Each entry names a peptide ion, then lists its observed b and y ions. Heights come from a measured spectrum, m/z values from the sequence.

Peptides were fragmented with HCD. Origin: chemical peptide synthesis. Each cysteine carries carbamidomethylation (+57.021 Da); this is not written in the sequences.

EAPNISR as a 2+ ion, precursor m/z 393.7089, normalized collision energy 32
175.119	15.0% "y1"
201.087	6.0% "b2"
262.151	40.0% "y2"
293.669	80.0% "y5²⁺"
375.235	41.0% "y3"
489.278	100.0% "y4"
586.331	78.0% "y5"
657.368	1.0% "y6"

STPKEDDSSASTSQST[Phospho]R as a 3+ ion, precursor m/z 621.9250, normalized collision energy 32
175.119	13.0% "y1"
189.087	79.0% "b2"
329.631	12.0% "y5²⁺"
380.155	11.0% "y6²⁺"
423.671	7.0% "y7²⁺"
443.165	19.0% "y3"
459.190	6.0% "y8²⁺"
543.277	8.0% "b5"
658.256	99.0% "y5"
759.303	100.0% "y6"
773.331	17.0% "b7"
838.344	19.0% "y15²⁺"
846.335	93.0% "y7"
860.363	18.0% "b8"
917.372	33.0% "y8"
947.395	26.0% "b9"
1018.432	25.0% "b10"

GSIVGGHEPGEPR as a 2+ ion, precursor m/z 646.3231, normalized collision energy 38
145.061	2.0% "b2"
175.119	11.0% "y1"
258.145	18.0% "b3"
272.172	91.0% "y2"
357.213	1.0% "b4"
411.199	7.0% "y7²⁺"
439.709	3.0% "y8²⁺"
458.236	3.0% "y4"
468.220	8.0% "y9²⁺"
517.754	10.0% "y10²⁺"
555.289	100.0% "y5"
574.296	3.0% "y11²⁺"
608.315	7.0% "b7"
684.331	21.0% "y6"
737.358	9.0% "b8"
821.390	10.0% "y7"
878.411	15.0% "y8"
935.433	71.0% "y9"
1020.474	3.0% "b11"
1034.501	25.0% "y10"

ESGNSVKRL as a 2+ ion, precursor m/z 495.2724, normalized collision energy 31
217.082	14.0% "b2"
288.203	49.0% "y2"
301.703	17.0% "y5²⁺"
358.724	14.0% "y6²⁺"
387.235	82.0% "y7²⁺"
416.298	78.0% "y3"
429.725	100.0% "b8²⁺"
430.751	93.0% "y8²⁺"
515.366	53.0% "y4"
602.398	90.0% "y5"
716.441	26.0% "y6"
773.463	93.0% "y7"
860.495	31.0% "y8"

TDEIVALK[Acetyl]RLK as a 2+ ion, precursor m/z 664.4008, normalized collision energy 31
147.113	5.0% "y1"
217.082	34.0% "b2"
260.197	3.0% "y2"
346.124	88.0% "b3"
385.766	3.0% "y6²⁺"
416.298	10.0% "y3"
435.300	12.0% "y7²⁺"
459.209	31.0% "b4"
491.842	14.0% "y8²⁺"
534.806	3.0% "b9²⁺"
556.364	24.0% "y9²⁺"
558.277	7.0% "b5"
586.404	22.0% "y4"
613.877	9.0% "y10²⁺"
629.314	6.0% "b6"
699.488	30.0% "y5"
770.525	100.0% "y6"
869.593	95.0% "y7"
982.677	20.0% "y8"
1068.605	4.0% "b9"
1111.720	10.0% "y9"
1181.689	4.0% "b10"
1226.747	2.0% "y10"

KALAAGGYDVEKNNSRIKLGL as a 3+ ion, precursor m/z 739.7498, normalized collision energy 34
132.102	25.0% "y1"
189.123	31.2% "y2"
200.139	75.0% "b2"
302.207	18.7% "y3"
313.223	56.3% "b3"
384.261	68.7% "b4"
430.302	43.7% "y4"
455.298	43.7% "b5"
507.806	12.5% "y9²⁺"
512.319	12.5% "b6"
569.341	18.7% "b7"
571.854	31.2% "y10²⁺"
636.375	18.7% "y11²⁺"
685.909	50.0% "y12²⁺"
732.404	12.5% "b8"
743.423	25.0% "y13²⁺"
786.520	25.0% "y7"
824.954	12.5% "y14²⁺"
837.932	6.2% "b16²⁺"
847.431	56.3% "b9"
853.465	37.5% "y15²⁺"
881.976	87.5% "y16²⁺"
894.474	12.5% "b17²⁺"
900.562	50.0% "y8"
917.495	100.0% "y17²⁺"
946.499	18.7% "b10"
953.013	93.7% "y18²⁺"
958.521	12.5% "b18²⁺"
1009.555	68.7% "y19²⁺"
1014.605	100.0% "y9"
1045.074	37.5% "y20²⁺"
1075.542	18.7% "b11"
1142.700	68.7% "y10"
1271.743	43.7% "y11"
1485.838	6.2% "y13"

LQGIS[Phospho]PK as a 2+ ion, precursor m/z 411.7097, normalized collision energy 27
147.113	16.0% "y1"
242.150	36.0% "b2"
244.166	55.0% "y2"
299.171	6.0% "b3"
355.168	6.0% "y6²⁺"
411.164	8.0% "y3"
524.248	2.0% "y4"
579.254	2.0% "b5"
581.269	100.0% "y5"

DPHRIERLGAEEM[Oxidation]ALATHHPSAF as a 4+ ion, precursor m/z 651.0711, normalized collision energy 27
166.086	57.1% "y1"
237.123	14.3% "y2"
421.208	42.8% "y4"
517.584	57.1% "b13³⁺"
541.263	28.6% "b14³⁺"
702.355	42.8% "b12²⁺"
727.692	57.1% "b19³⁺"
775.873	28.6% "b13²⁺"
796.374	28.6% "y7"
811.391	100.0% "b14²⁺"
812.733	28.6% "b22³⁺"
867.411	57.1% "y8"
1022.505	14.3% "b18²⁺"

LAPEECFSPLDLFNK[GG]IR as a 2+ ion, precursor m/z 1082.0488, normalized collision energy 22
175.119	3.0% "y1"
288.203	2.0% "y2"
530.341	1.0% "y3"
540.266	2.0% "b5"
644.384	2.0% "y4"
700.297	2.0% "b6"
791.452	3.0% "y5"
847.365	5.0% "b7"
876.941	2.0% "y13²⁺"
904.536	4.0% "y6"
934.398	7.0% "b8"
989.988	100.0% "y15²⁺"
1019.563	3.0% "y7"
1025.507	5.0% "y16²⁺"
1144.534	1.0% "b10"
1229.700	14.0% "y9"
1259.561	3.0% "b11"
1316.732	8.0% "y10"
1463.801	3.0% "y11"
1519.714	1.0% "b13"
1623.831	3.0% "y12"
1988.979	2.0% "b16"

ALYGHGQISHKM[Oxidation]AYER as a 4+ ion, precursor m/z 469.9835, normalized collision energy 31
175.119	12.1% "y1"
185.128	17.2% "b2"
384.194	2.0% "y9³⁺"
407.200	12.1% "y6²⁺"
470.903	2.0% "b13³⁺"
475.729	6.1% "y7²⁺"
491.574	63.6% "y12³⁺"
510.581	42.4% "y13³⁺"
519.245	7.1% "y8²⁺"
538.262	14.1% "y4"
564.935	100.0% "y14³⁺"
575.787	7.1% "y9²⁺"
599.294	2.0% "b6"
602.630	18.2% "y15³⁺"
639.817	2.0% "y10²⁺"
668.327	49.5% "y11²⁺"
685.297	19.2% "y5"
736.857	12.1% "y12²⁺"
765.368	12.1% "y13²⁺"
813.392	7.1% "y6"
950.451	2.0% "y7"
1037.483	2.0% "y8"

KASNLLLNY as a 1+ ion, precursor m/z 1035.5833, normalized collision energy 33
200.139	8.0% "b2"
287.171	13.0% "b3"
401.214	20.0% "b4"
514.298	67.0% "b5"
627.382	100.0% "b6"
740.466	85.0% "b7"
854.509	34.0% "b8"

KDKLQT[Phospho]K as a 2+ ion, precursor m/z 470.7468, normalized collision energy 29
147.113	97.2% "y1"
244.129	47.2% "b2"
328.127	8.3% "y2"
372.224	13.9% "b3"
406.699	11.1% "y6²⁺"
485.308	11.1% "b4"
569.269	30.5% "y4"
613.367	100.0% "b5"
794.381	13.9% "b6"
812.391	72.2% "y6"

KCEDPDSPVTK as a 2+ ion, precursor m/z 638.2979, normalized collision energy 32
147.113	36.0% "y1"
248.160	83.0% "y2"
289.133	17.0% "b2"
347.229	8.0% "y3"
416.661	4.0% "b7²⁺"
418.175	11.0% "b3"
444.282	33.0% "y4"
465.187	9.0% "b8²⁺"
531.314	55.0% "y5"
533.202	70.0% "b4"
565.245	8.0% "b10²⁺"
574.250	12.0% "y10²⁺"
743.393	100.0% "y7"
745.282	35.0% "b6"
832.314	32.0% "b7"
858.420	18.0% "y8"
987.463	26.0% "y9"
1028.435	45.0% "b9"
1129.483	18.0% "b10"
1147.494	55.0% "y10"